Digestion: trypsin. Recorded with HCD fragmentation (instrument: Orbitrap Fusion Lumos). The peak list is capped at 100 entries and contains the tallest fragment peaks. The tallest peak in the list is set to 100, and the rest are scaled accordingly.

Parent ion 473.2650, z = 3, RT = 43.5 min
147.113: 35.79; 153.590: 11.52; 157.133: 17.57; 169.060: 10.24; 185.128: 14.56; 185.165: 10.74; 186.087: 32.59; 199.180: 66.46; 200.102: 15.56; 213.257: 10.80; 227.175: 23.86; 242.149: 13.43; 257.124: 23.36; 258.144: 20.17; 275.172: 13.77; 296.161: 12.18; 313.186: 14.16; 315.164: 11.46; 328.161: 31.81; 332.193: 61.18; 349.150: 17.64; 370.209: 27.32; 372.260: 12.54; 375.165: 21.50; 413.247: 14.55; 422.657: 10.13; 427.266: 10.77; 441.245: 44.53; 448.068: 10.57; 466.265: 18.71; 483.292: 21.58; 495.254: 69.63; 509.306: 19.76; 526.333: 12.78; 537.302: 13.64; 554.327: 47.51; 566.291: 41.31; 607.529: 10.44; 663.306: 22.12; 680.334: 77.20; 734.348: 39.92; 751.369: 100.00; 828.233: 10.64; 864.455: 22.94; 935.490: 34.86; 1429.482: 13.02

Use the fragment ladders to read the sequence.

With a charge of 3+, the precursor at m/z 473.2650 amounts to 1416.773 Da as a neutral molecule.

Starting from water plus a proton (19.018), the y series reads from the C-terminus:
y1 147.113: +128.095 = K
y2 275.172: +128.059 = Q
y3 332.193: +57.021 = G
y4 495.254: +163.061 = Y
y5 566.291: +71.037 = A
y6 680.334: +114.043 = N
y7 751.369: +71.035 = A
y8 864.455: +113.086 = L/I
y9 935.490: +71.035 = A
What remains between the final y ion and the whole peptide (MH+)? 482.29 = an unassigned stretch

b ions, from the N-terminus, starting at a proton (1.007):
b2 227.175: +226.168 = possibly L/I + L/I
b 483.292: +256.117 = possibly Q + Q
b 554.327: +71.035 = A

The steps fix <gap 226.168><gap 256.117>ALANAYGQK, where a mass stands for residues that they leave open. Each L may be isoleucine.

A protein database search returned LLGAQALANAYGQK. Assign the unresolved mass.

The gap of 226.168 is LL, calculated 226.168.
The gap of 256.117 is GAQ, calculated 256.117.
Calculated mass 1416.773 Da; observed 1416.773 Da.

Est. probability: 99%
Fragment matches: 147.113 -> y1, 157.133 -> internal-AL-CO, 185.128 -> internal-AL, 186.087 -> internal-AN, 199.180 -> a2, 200.102 -> internal-AQ, 227.175 -> b2, 242.149 -> internal-LGA, 257.124 -> internal-GAQ, 258.144 -> y2-NH3, 275.172 -> y2, 313.186 -> internal-QAL, 315.164 -> y3-NH3, 328.161 -> internal-GAQA, 332.193 -> y3, 349.150 -> internal-NAY, 370.209 -> internal-LGAQ, 466.265 -> b5-NH3, 483.292 -> b5, 495.254 -> y4, 526.333 -> a6, 537.302 -> b6-NH3, 554.327 -> b6, 566.291 -> y5, 663.306 -> y6-NH3, 680.334 -> y6, 734.348 -> y7-NH3, 751.369 -> y7, 864.455 -> y8, 935.490 -> y9